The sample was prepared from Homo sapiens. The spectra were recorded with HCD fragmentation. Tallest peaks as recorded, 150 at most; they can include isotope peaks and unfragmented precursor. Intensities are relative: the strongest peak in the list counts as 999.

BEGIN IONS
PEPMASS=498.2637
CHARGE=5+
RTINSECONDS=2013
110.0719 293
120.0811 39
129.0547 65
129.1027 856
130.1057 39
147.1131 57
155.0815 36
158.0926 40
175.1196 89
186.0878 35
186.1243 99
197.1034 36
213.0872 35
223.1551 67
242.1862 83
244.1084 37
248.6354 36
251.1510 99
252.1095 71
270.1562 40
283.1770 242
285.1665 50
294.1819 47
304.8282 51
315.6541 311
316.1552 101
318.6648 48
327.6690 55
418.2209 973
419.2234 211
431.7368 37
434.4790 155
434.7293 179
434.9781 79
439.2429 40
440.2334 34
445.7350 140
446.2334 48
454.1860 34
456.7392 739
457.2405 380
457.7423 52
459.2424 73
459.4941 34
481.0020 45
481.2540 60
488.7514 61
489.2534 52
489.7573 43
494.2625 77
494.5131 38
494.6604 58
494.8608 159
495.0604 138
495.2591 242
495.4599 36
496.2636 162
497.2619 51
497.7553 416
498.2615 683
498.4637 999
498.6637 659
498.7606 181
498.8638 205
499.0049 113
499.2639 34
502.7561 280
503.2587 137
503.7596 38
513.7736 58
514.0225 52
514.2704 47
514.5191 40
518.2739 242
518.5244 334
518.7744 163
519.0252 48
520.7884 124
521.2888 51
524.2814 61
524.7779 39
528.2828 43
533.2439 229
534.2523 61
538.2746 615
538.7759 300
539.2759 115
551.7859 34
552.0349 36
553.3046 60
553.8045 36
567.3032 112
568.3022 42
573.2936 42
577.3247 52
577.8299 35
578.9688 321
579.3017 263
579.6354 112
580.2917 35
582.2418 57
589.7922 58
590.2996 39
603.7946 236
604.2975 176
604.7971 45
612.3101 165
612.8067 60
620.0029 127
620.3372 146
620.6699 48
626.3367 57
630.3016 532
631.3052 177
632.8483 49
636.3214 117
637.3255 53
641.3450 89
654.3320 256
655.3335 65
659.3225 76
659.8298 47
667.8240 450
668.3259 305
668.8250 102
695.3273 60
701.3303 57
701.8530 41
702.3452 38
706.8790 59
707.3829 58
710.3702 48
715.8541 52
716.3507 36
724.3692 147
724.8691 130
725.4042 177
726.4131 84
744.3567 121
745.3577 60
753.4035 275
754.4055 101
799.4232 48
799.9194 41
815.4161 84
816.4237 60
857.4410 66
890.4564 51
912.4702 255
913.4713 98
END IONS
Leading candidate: GRAPGGASVHNAMQLKPGKPN(+0.98)GWR, 99%
Mods: deamidation on N21 | Chemical formula: C107H171N37O30S | Mass error: +4.3 ppm | Intensity explained: 73% | Backbone bonds with an ion: 18 of 23 | Taxon: Homo sapiens | Precursor neutral mass: 2486.282 Da | Order not fixed by the main ion series: G1-A3, P4-G5, G18-K19, G22-W23
Matched peaks: 498.4637: parent^5 isotope; 418.2209: y3; 456.7392: y8++; 498.2615: parent^5; 498.6637: parent^5 2nd isotope; 538.2746: b12++; 630.3016: y5; 667.8240: b14++; 457.2405: y8++ isotope; 578.9688: y15+++; 315.6541: y5++; 668.3259: b14++ isotope; 538.7759: b12++ isotope; 110.0719: immonium H; 502.7561: b11++; 753.4035: b9; 579.3017: y15+++ isotope; 654.3320: b8; 912.4702: y8; 283.1770: internal-KPG; 495.2591: internal-PGKPN(+0.98); 603.7946: b13++; 533.2439: y4; 419.2234: y3 isotope; 498.8638: parent^5 3rd isotope; 631.3052: y5 isotope; 725.4042: a9; 604.2975: b13++ isotope; 496.2636: internal-PGKPN(+0.98) isotope; 494.8608: parent-NH3^5; 724.3692: b15++; 620.3372: b19+++ isotope; 445.7350: b10++; 495.0604: parent-NH3^5 isotope; 503.2587: b11++ isotope; 724.8691: b15++ isotope; 620.0029: b19+++; 520.7884: y9++; 636.3214: b8-H2O; 539.2759: b12++ 2nd isotope; 579.6354: y15+++ 2nd isotope; 567.3032: b7; 668.8250: b14++ 2nd isotope; 754.4055: b9 isotope; 316.1552: y5++ isotope; 186.1243: internal-GK; 913.4713: y8 isotope; 175.1196: y1; 815.4161: y7; 726.4131: a9 isotope; 242.1862: internal-LK; 252.1095: internal-HN; 655.3335: b8 isotope; 534.2523: y4 isotope; 816.4237: y7 isotope; 706.8790: y12++; 494.6604: parent-H2O^5; 707.3829: y12++ isotope; 626.3367: a8; 327.6690: b8++; 637.3255: b8-H2O isotope; 577.3247: y10++; 715.8541: b15-NH3++; 457.7423: y8++ 2nd isotope; 521.2888: y9++ isotope; 890.4564: b10; 304.8282: y8+++; 285.1665: b3; 632.8483: y11-NH3++; 799.4232: y14++; 620.6699: b19+++ 2nd isotope; 446.2334: b10++ isotope; 318.6648: b8-H2O++; 604.7971: b13++ 2nd isotope; 568.3022: b7 isotope; 799.9194: y14++ isotope; 158.0926: y1-NH3; 439.2429: b5; 503.7596: b11++ 2nd isotope; 244.1084: internal-GW; 716.3507: b15-NH3++ isotope; 248.6354: b6++; 197.1034: b2-NH3; 155.0815: internal-PG; 577.8299: y10++ isotope; 186.0878: internal-NA; 213.0872: internal-PN(+0.98); 454.1860: internal-HNAM